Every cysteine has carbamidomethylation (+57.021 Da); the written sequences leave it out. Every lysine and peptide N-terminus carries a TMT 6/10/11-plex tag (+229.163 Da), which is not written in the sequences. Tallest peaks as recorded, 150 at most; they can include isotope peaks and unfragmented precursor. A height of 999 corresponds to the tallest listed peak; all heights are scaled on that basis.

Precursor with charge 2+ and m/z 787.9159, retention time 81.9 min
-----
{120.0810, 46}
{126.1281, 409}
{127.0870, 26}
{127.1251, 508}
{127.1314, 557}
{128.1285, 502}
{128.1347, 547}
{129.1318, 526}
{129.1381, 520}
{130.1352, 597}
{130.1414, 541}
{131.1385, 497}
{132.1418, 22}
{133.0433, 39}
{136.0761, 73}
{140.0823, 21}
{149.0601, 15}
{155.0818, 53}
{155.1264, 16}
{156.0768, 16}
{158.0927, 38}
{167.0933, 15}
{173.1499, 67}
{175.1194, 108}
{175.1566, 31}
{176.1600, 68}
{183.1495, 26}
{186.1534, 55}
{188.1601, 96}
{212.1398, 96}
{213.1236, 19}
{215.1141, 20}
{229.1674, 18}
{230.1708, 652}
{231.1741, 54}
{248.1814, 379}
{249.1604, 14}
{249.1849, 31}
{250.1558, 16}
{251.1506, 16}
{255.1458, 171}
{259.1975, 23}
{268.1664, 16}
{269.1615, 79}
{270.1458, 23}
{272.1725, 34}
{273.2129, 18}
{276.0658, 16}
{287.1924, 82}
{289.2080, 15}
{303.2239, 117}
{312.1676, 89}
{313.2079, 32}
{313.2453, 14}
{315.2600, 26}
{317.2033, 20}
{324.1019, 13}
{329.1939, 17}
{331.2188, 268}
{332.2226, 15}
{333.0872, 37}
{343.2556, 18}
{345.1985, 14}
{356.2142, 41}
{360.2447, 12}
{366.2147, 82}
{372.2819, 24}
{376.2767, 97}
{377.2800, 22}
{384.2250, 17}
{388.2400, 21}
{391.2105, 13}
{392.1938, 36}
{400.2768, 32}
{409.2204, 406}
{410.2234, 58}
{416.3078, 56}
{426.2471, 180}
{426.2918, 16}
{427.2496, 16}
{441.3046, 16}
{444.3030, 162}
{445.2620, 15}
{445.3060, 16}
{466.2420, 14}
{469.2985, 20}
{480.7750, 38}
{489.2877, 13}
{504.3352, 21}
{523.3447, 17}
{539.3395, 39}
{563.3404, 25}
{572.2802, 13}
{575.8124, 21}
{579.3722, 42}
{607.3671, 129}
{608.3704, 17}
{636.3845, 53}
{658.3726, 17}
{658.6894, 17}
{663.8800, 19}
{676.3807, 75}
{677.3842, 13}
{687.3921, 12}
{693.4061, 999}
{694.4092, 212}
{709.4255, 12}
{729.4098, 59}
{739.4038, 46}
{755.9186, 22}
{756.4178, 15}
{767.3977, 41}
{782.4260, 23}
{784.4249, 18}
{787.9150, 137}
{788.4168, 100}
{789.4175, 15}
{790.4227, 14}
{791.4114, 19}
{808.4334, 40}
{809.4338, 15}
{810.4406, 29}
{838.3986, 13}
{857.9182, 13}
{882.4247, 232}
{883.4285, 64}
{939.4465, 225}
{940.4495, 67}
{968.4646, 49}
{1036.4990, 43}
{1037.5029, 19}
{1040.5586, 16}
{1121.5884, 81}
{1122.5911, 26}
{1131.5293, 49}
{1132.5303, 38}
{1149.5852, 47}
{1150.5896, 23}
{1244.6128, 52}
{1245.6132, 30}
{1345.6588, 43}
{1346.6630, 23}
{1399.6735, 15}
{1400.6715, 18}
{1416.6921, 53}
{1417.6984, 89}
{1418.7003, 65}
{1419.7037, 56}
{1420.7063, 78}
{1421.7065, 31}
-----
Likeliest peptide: TLYCDGPLPGPR (prob. 0.99)
Theoretical neutral mass: 1573.8126 Da
Error: +3.0 ppm
Bond coverage: 11 of 11
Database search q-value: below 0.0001
From protein: Apical junction component 1 homolog (Ajm1, A2AJA9)
Residues: 251-262
Observed mass: 1573.817 Da
Residues the ladder does not order: none
Fragment ions:
ion	m/z
y1	175.12
y2	272.17
y3	329.19
y4	426.25
y6	636.38
y7	693.41
y8	808.43
y9	968.46
y10	1131.53
y11	1244.61
b1	331.22
b2	444.30
b3	607.37
b4	767.40
b5	882.42
b6	939.45
b7	1036.50
b8	1149.59
y1-NH3	158.09
y2-NH3	255.15
y3-NH3	312.17
y4-NH3	409.22
y7-NH3	676.38
y8-NH3	791.41
b2-H2O	426.29
a1	303.22
a2	416.31
a3	579.37
a4	739.40
a8	1121.59
precursor^2	787.92
int(GP-CO)	127.09
int(GP)	155.08
int(GPL)	268.17
int(CD)	276.07
int(YC)	324.10
int(CDG)	333.09
Imm-C(cam)	133.04
Imm-Y	136.08
intact tag	230.17
reporter ion	126.13
reporter ion	127.13
reporter ion	127.13
reporter ion	128.13
reporter ion	128.13
reporter ion	129.13
reporter ion	129.14
reporter ion	130.14
reporter ion	130.14
reporter ion	131.14
reporter ion 13C	132.14
intact tag 13C	231.17
b1 13C	332.22
y4-NH3 13C	410.22
y4 13C	427.25
b2 13C	445.31
b3 13C	608.37
y7-NH3 13C	677.38
y7 13C	694.41
precursor^2 13C	788.42
y8 13C	809.43
b5 13C	883.43
b6 13C	940.45
b7 13C	1037.50
a8 13C	1122.59
y10 13C	1132.53
b8 13C	1150.59
y11 13C	1245.61

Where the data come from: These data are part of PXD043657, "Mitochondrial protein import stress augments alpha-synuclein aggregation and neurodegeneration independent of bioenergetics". Biological source: Mus musculus. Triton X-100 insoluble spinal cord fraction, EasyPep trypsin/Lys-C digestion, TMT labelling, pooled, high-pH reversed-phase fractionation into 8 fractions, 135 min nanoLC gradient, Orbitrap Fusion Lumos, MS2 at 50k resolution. Enzyme: trypsin. MS/MS acquired on Orbitrap Fusion Lumos.